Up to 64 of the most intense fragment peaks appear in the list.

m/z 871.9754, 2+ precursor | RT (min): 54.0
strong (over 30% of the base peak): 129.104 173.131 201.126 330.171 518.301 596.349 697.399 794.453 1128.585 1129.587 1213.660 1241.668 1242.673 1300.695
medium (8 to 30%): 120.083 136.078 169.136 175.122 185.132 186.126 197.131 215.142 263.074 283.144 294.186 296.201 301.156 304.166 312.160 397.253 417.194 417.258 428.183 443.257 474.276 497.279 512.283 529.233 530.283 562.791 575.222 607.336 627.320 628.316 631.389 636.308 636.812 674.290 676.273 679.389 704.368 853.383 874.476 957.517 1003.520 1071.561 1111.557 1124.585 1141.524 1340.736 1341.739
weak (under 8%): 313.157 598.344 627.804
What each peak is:
y(4) 474.276
y(6) 704.368
y(8) 874.476
y(9) 1003.520
y(11) 1213.660
y(11)(2+) 607.336
y(12) 1300.695
b(2) 201.126
b(3) 330.171
b(4) 443.257
y(1)-H2O 129.104
b(3)-H2O 312.160
b(5)-H2O 512.283
a(2) 173.131
Best match: TVELSPLEGLTEAQQK [0.99]
Mods: none; Formula: C75H127N19O28; Calculated monoisotopic mass: 1741.9098 Da; Mass error: +15.2 ppm; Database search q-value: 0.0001; Order not fixed by the main ion series: T1-V2, P6-L7, G9-L10, T11-E12, A13-K16
Further peaks fit a co-eluting peptide: DGKPVVTPSQDM[Oxidation]VLGNYYLTLER/3 at m/z 871.12, with y(1) 175.122, b(3) 301.156, y(2) 304.166, b(5) 497.279, y(4) 518.301, b(6) 596.349, y(5) 631.389, b(7) 697.399, b(8) 794.453, y(7) 957.517, y(8) 1071.561, y(9) 1128.585, y(10) 1241.668, y(11) 1340.736

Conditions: Conditions of this sample: material: bacterial cells; medium: meat simulation medium; time: exponential growth phase. Protease used: trypsin. The instrument was Q Exactive HF-X, and the fragmentation method was HCD.